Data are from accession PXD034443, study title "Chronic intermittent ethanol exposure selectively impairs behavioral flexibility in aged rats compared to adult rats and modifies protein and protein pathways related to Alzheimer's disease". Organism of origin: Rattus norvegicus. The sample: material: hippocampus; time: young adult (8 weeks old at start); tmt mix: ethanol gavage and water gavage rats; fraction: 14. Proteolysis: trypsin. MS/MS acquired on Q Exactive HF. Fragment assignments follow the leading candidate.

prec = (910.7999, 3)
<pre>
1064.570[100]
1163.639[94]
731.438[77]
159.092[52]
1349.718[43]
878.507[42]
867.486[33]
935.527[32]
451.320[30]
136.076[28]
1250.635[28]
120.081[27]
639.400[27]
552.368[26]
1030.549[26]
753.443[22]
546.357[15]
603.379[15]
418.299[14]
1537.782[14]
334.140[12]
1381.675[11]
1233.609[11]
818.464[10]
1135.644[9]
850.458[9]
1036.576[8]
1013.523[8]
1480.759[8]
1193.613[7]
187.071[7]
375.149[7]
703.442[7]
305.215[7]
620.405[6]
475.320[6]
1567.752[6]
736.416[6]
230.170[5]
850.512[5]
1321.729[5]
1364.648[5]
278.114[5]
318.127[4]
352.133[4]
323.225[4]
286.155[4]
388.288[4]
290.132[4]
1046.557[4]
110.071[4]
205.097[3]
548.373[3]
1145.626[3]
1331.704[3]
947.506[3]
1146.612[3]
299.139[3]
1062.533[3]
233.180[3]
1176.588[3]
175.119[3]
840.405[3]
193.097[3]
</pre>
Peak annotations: {"451.32": "y1", "552.37": "y2", "639.40": "y3", "753.44": "y4", "867.49": "y5", "1030.55": "y6", "1193.61": "y7", "1250.64": "y8", "1381.68": "y9", "1567.75": "y10", "418.30": "b1", "475.32": "b2", "546.36": "b3", "603.38": "b4", "731.44": "b5", "878.51": "b6", "935.53": "b7", "1064.57": "b8", "1163.64": "b9", "1349.72": "b10", "1480.76": "b11", "1537.78": "b12", "736.42": "y4-NH3", "850.46": "y5-NH3", "1013.52": "y6-NH3", "1176.59": "y7-NH3", "1233.61": "y8-NH3", "1364.65": "y9-NH3", "1046.56": "b8-H2O", "1145.63": "b9-H2O", "1146.61": "b9-NH3", "1331.70": "b10-H2O", "703.44": "a5", "850.51": "a6", "1036.58": "a8", "1135.64": "a9", "1321.73": "a10", "187.07": "int. GE", "205.10": "int. FG", "278.11": "int. YN", "286.16": "int. VW", "290.13": "int. WM-CO", "318.13": "int. WM", "334.14": "int. FGE", "352.13": "int. MGY", "375.15": "int. WMG", "120.08": "imm(F)", "136.08": "imm(Y)", "159.09": "imm(W)", "305.22": "cleaved tag"}
Possible identities:
- (+304.21)-LGAGQFGEVWMGYYNNSTK(+304.21) (confidence 0.99)
Mods: a TMTpro tag on the N-terminus and a TMTpro tag on K19 | Monoisotopic mass: 2729.3769 Da | Mass error: +0.4 ppm | Intensity explained: 94% | Bonds covered: 18 of 18 | Source protein: Tyrosine-protein kinase Lyn (Lyn, Q07014) | Residues: 253-271 | Protein's organism: Rattus norvegicus | Measured neutral mass: 2729.378 Da | Order not fixed by the main ion series: none